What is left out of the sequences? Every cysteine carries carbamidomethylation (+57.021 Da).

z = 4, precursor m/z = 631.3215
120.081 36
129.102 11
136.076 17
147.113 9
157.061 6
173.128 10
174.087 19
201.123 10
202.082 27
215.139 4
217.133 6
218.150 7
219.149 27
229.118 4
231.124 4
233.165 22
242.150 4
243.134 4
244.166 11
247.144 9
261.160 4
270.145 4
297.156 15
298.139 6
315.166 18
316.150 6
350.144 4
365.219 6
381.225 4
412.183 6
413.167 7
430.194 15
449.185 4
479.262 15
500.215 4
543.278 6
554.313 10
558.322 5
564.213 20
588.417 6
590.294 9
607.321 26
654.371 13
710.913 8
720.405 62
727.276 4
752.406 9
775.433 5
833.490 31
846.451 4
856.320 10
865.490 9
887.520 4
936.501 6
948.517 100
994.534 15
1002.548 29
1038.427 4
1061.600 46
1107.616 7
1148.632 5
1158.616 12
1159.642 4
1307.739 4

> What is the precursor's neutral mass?
By the relation M = (m/z − 1.00728) × 4, M is 2521.257 Da.

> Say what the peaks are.
147.113: y1; 244.166: y2; 381.225: y3; 752.406: y6; 865.490: y7; 994.534: y8; 1107.616: y9; 554.313: y9^2; 1307.739: y11; 654.371: y11^2; 710.913: y12^2; 775.433: y13^2; 247.144: b2; 129.102: y1-18; 219.149: a2; 449.185: int(PFGM(ox)); 564.213: int(PFGM(ox)D); 727.276: int(PFGM(ox)DY); 120.081: immonium F; 136.076: immonium Y

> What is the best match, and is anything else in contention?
{"FVPFGM(ox)DYELSLLEINEKHPK": "99%"}

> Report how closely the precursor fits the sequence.
The m/z should be 631.3214 in theory, so the error is +0.2 ppm.

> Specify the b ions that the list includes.
b2.

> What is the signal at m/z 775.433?
m/z 775.433 is labelled y13^2, which refers to the last 13 residues (ELSLLEINEKHPK), charge 2+.

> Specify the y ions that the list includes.
y1, y2, y3, y6, y7, y8, y9, y11, y12 and y13.